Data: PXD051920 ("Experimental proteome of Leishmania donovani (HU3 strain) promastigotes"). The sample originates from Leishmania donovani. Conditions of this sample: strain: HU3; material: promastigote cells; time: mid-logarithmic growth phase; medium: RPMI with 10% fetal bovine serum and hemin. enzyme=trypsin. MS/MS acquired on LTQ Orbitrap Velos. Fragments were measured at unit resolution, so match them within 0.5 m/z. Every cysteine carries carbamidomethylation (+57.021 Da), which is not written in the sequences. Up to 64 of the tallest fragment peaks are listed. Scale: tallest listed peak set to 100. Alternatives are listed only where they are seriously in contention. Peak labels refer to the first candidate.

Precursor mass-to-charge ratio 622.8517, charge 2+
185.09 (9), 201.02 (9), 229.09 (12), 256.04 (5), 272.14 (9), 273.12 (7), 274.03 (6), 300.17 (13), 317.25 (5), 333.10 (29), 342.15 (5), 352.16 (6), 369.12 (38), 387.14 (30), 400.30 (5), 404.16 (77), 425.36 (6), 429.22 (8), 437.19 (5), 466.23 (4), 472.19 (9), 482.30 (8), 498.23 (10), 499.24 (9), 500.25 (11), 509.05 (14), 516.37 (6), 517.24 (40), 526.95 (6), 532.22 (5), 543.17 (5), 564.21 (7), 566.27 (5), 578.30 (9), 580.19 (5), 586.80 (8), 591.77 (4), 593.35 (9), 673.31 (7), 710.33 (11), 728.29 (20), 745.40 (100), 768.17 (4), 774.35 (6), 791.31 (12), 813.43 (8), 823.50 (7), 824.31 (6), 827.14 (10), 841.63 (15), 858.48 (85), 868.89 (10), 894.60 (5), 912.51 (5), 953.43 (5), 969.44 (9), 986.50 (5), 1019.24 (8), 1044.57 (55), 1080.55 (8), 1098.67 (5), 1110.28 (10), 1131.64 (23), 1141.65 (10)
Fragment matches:
333.10 y3 +GEK
404.16 y4 +A
517.24 y5 +L
745.40 y7 +EV
858.48 y8 +L
1044.57 y9 +W
1131.64 y10 +S
566.27 y10++
201.02 b2 +IS
387.14 b3 +W
500.25 b4 +L
728.29 b6 +EV
912.51 b8 +LA
969.44 b9 +G
1098.67 b10 +E
369.12 b3-H2O
482.30 b4-H2O
710.33 b6-H2O
823.50 b7-H2O
894.60 b8-H2O
1080.55 b10-H2O
472.19 a4
813.43 a7
Interpretation: ISWLEVLAGEK - 99%
Precursor mass error: +6.1 ppm
Intensity explained: 66%
Bonds covered: 9 of 10
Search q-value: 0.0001